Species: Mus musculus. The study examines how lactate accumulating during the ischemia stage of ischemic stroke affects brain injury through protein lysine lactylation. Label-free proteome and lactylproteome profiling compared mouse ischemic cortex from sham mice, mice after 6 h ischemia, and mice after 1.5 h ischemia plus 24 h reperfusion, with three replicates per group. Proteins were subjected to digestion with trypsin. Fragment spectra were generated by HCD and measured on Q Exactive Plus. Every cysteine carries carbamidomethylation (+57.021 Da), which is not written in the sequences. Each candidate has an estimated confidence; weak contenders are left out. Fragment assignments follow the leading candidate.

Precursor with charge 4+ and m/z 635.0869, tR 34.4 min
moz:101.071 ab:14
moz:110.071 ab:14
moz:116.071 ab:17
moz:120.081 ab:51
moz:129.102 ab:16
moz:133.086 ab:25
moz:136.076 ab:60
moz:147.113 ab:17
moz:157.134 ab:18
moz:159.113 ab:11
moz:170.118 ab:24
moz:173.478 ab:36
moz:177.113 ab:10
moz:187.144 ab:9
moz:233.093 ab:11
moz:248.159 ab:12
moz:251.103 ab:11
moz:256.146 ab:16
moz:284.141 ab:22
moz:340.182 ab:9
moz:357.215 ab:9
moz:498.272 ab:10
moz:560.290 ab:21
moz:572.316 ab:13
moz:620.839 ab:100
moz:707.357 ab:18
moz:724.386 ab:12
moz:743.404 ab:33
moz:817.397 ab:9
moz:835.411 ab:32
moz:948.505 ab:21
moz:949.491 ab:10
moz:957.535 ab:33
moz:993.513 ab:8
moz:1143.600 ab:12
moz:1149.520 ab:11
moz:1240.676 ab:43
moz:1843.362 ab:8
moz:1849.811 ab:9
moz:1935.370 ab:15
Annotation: imm Q 101.071 | imm H 110.071 | y(2)-17^2 116.071 | imm F 120.081 | y(1)-18 129.102 | imm Y 136.076 | y(1) 147.113 | int YS-18 233.093 | y(2) 248.159 | int YS 251.103 | int PW-28 256.146 | int PW 284.141 | int PWK[hydroxyisobutyryl] 498.272 | b(5) 560.290 | y(9)^2 572.316 | y(10)^2 620.839 | b(6) 707.357 | y(7) 743.404 | b(7)-18 817.397 | b(7) 835.411 | b(8) 948.505 | y(8) 957.535 | y(9) 1143.600 | y(10) 1240.676
Best candidate: KALCSFQIYSVPWK[hydroxyisobutyryl]GTHSLTK (prob. 90%)
Elemental formula: C117H181N29O32S | Mass error: +1.4 ppm | Share of listed intensity explained: 73% | Protein match: Cystatin-C (Cst3, P21460) | Position in protein: 114-134 | Species: Mus musculus